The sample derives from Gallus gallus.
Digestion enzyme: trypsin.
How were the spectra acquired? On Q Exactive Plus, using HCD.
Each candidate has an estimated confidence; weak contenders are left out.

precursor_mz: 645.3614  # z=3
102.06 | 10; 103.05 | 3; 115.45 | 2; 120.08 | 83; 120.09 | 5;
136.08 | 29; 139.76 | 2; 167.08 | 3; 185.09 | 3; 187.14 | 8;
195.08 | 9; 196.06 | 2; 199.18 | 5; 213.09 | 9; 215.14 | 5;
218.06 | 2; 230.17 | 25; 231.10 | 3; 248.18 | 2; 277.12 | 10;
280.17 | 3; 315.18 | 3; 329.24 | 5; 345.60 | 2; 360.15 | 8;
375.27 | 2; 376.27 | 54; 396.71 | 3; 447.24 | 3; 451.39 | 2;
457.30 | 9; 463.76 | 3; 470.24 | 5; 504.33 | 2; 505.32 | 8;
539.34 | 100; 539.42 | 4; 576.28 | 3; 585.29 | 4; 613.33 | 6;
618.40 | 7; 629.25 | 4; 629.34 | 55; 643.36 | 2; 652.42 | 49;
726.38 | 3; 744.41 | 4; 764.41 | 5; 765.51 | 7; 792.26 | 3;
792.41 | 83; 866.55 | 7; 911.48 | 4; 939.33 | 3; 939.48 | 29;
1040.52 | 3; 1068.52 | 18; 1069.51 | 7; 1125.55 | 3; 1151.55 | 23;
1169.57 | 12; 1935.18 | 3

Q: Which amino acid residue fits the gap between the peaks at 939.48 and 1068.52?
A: With a residue mass of 129.04, glutamate (E) matches the gap of 129.04.

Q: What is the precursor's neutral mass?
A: It is 1933.062 Da, since (m/z − 1.00728) × 3 gives that value.

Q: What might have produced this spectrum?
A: [TMT6plex]-VQGDYFETLLYK[TMT6plex] - 99%

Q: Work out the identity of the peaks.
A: 102.06 [immonium E] | 120.08 [immonium F] | 136.08 [immonium Y] | 187.14 [int. TL-CO] | 213.09 [int. ET-H2O] | 215.14 [int. TL] | 230.17 [whole tag] | 231.10 [int. ET] | 277.12 [int. FE] | 329.24 [b1] | 376.27 [y1] | 457.30 [b2] | 539.34 [y2] | 629.34 [b4] | 652.42 [y3] | 764.41 [a5] | 765.51 [y4] | 792.41 [b5] | 866.55 [y5] | 911.48 [a6] | 939.48 [b6] | 1040.52 [a7] | 1068.52 [b7] | 1151.55 [b8-H2O] | 1169.57 [b8]

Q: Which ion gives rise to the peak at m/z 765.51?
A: m/z 765.51 is y4: the last 4 residues (LLYK), charge 1+.

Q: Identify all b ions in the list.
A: b1, b2, b4, b5, b6, b7 and b8.

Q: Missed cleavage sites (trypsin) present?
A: No missed cleavages.